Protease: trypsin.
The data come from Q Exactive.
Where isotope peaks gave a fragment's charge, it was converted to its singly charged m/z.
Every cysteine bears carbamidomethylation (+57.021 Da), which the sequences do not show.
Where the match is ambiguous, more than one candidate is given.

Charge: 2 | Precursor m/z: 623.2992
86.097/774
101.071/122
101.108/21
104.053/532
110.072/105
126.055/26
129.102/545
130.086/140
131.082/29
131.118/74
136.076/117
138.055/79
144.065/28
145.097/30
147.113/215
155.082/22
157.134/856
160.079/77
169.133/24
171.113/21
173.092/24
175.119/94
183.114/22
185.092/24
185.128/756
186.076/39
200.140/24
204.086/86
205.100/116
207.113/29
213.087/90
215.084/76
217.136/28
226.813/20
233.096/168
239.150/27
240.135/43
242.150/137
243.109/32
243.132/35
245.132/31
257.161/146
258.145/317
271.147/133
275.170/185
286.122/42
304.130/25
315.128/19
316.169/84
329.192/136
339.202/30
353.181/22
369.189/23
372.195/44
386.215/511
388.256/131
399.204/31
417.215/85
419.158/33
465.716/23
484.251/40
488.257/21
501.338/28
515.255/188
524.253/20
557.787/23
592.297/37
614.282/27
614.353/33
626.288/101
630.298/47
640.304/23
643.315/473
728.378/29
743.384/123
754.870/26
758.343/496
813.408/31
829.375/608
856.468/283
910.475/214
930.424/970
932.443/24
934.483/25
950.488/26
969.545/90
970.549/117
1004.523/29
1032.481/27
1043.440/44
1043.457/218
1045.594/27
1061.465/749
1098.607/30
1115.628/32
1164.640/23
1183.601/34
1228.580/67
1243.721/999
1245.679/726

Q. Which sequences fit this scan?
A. ALMTADQEGPGR
Estimated confidence: 0.99
Other possibilities: n/a

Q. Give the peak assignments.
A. 86.10 imm L/I; 101.07 imm Q; 104.05 imm M; 145.10 internal-TA-CO; 155.08 internal-GP; 157.13 a2; 173.09 internal-TA; 175.12 y1; 185.13 b2; 205.10 internal-MT-CO; 215.08 internal-MT-H2O; 217.14 internal-LM-CO; 233.10 internal-MT; 245.13 internal-LM; 286.12 internal-MTA-H2O; 304.13 internal-MTA; 315.13 internal-ADQ; 316.17 b3; 329.19 y3; 369.19 y4-NH3; 386.22 y4; 399.20 b4-H2O; 417.22 b4; 419.16 internal-MTAD; 465.72 y9++; 488.26 b5; 515.26 y5; 626.29 y6-NH3; 643.32 y6; 758.34 y7; 829.38 y8; 930.42 y9; 1043.46 y10-H2O; 1061.47 y10

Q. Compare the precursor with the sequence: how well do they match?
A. Error in ppm: +1.5 (calculated m/z 623.2982).

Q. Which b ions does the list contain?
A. b2, b3, b4 and b5.

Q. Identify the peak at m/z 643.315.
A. m/z 643.315 is y6: the last 6 residues (QEGPGR), charge 1+.

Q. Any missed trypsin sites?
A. No missed sites.